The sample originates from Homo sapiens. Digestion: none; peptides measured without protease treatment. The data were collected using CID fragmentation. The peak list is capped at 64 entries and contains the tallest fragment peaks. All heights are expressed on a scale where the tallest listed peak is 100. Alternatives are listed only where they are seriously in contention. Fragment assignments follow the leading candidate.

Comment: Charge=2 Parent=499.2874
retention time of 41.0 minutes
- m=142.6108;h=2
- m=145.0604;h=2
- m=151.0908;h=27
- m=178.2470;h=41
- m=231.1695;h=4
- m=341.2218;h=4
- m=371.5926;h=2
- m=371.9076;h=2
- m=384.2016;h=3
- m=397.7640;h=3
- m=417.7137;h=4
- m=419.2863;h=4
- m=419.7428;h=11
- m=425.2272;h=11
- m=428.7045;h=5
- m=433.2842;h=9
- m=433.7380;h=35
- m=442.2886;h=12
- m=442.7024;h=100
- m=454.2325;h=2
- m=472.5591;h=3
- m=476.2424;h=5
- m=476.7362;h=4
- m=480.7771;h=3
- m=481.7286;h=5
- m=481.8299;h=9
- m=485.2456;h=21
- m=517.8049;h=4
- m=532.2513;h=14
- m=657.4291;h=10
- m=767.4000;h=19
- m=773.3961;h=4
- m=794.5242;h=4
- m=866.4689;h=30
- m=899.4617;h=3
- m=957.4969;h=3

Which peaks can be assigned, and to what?
231.1695 [y2], 657.4291 [y6], 454.2325 [b4], 767.4000 [b7], 384.2016 [b7 2+], 866.4689 [b8], 433.7380 [b8 2+], 425.2272 [b8-NH3 2+]

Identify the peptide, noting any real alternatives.
NPEINKAVL (98%)

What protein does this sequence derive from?
ER membrane protein complex subunit 8 (EMC8, O43402), residues 199 to 207.